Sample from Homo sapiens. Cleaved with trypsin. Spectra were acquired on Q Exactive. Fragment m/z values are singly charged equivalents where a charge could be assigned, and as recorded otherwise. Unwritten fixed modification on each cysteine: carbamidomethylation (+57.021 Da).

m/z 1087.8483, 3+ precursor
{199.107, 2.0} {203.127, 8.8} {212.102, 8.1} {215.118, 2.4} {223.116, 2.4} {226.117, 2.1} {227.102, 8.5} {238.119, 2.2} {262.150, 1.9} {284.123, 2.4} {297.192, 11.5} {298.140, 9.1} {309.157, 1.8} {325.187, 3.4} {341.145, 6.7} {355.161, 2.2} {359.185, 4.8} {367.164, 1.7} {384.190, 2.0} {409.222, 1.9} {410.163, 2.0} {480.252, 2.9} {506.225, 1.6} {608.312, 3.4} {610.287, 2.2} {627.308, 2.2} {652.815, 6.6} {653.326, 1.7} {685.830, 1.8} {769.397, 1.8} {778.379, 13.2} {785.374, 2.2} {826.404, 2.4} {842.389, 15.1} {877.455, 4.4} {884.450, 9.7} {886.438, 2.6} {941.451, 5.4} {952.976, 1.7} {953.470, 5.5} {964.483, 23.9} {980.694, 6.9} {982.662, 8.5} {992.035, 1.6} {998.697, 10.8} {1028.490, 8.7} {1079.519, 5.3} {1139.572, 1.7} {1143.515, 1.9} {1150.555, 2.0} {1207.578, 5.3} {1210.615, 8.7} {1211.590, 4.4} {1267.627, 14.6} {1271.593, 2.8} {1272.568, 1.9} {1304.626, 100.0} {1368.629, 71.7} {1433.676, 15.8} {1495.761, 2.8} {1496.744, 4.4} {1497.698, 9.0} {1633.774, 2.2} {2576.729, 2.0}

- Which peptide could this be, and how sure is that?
  1. GPGITGTKGDPTGAGPEASLEPGADSVSM[Oxidation]QAFSR (99%)

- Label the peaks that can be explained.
  1304.626 = y13-64 | 1368.629 = y13 | 964.483 = b11-17 | 1433.676 = y14-64 | 842.389 = y7 | 1267.627 = b15 | 297.192 = a4 | 884.450 = b10 | 298.140 = PEA internal | 1210.615 = b14 | 1028.490 = y9 | 212.102 = b3 | 341.145 = PGAD internal | 941.451 = y8 | 1207.578 = y12-64 | 1079.519 = y10-64 | 877.455 = y8-64 | 608.312 = y5 | 325.187 = b4 | 480.252 = y4 | 1271.593 = y12 | 284.123 = GPE internal | 826.404 = b19(2+) | 1633.774 = b19-18 | 355.161 = AGPE internal | 226.117 = AGP internal | 384.190 = PTGAG internal | 1150.555 = y11-64 | 1143.515 = y10 | 262.150 = y2 | 409.222 = y3 | 1139.572 = b13 | 506.225 = y9-17(2+)

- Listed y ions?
  y2, y3, y4, y5, y7, y8, y9, y10, y12 and y13.

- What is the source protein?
  RNA-binding protein 10 (RBM10, P98175), residues 465 to 498.